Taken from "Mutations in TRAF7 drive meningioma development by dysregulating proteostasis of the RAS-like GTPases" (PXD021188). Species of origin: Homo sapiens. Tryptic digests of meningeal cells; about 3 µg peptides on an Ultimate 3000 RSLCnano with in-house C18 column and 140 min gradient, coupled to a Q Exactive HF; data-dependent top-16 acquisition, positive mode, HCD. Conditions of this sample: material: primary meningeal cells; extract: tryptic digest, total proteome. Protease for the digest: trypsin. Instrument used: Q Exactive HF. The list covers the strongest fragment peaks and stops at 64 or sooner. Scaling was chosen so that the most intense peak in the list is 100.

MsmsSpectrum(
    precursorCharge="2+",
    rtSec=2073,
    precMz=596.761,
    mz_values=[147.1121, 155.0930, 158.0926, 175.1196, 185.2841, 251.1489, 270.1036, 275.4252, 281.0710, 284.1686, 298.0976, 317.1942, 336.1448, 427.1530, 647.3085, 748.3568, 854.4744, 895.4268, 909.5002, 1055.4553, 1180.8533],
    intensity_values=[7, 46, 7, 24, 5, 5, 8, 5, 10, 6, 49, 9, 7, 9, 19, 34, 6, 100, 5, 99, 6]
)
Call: HC(cam)FTSNEAAR
How sure: almost certain
Calculated monoisotopic mass: 1191.5091 Da
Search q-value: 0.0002
Neutral mass: 1191.507 Da
Residues the ladder does not order: S5-E7
What each peak is: 175.1196 (y1), 317.1942 (y3), 647.3085 (y6), 748.3568 (y7), 895.4268 (y8), 1055.4553 (y9), 298.0976 (b2), 158.0926 (y1-NH3), 427.1530 (b3-H2O), 270.1036 (a2)